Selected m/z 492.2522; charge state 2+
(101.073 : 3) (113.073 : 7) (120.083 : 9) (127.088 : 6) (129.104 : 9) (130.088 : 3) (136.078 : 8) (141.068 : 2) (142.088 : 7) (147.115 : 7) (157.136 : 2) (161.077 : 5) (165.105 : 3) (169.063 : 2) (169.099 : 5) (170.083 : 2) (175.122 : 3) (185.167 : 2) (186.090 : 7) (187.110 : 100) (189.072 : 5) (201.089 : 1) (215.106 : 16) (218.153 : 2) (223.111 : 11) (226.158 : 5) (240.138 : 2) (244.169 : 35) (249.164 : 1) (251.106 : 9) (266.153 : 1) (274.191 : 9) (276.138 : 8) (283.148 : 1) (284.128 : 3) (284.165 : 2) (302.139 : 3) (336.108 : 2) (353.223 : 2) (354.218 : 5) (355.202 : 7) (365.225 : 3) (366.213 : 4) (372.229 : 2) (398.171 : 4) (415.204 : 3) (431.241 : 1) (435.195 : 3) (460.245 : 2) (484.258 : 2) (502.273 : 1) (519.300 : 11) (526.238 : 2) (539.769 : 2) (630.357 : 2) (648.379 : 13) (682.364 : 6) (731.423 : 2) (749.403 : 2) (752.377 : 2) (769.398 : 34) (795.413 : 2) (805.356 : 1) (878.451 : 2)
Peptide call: DVSYFQPK (prob. 0.99)
Modifications: none; Mass error: +14.1 ppm; Matched intensity: 70%; Bond coverage: 6 of 7; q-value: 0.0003; Order not shown by the fragments: D1-V2
Ions assigned: 101.073 [imm. Q] | 120.083 [imm. F] | 129.104 [y(1)-H2O] | 130.088 [y(1)-NH3] | 136.078 [imm. Y] | 147.115 [y(1)] | 187.110 [a(2)] | 215.106 [b(2)] | 223.111 [int. SY-CO] | 226.158 [y(2)-H2O] | 244.169 [y(2)] | 251.106 [int. SY] | 276.138 [int. FQ] | 284.128 [b(3)-H2O] | 302.139 [b(3)] | 354.218 [y(3)-H2O] | 355.202 [y(3)-NH3] | 372.229 [y(3)] | 502.273 [y(4)-NH3] | 519.300 [y(4)] | 526.238 [int. SYFQ] | 682.364 [y(5)] | 752.377 [y(6)-NH3] | 769.398 [y(6)]

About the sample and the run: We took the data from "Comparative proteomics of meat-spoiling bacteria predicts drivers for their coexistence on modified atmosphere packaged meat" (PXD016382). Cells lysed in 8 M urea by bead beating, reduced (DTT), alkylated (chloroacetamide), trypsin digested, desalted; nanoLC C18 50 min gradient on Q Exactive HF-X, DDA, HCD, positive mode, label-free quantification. Digestion was done with trypsin. Data were collected with HCD fragmentation on Q Exactive HF-X.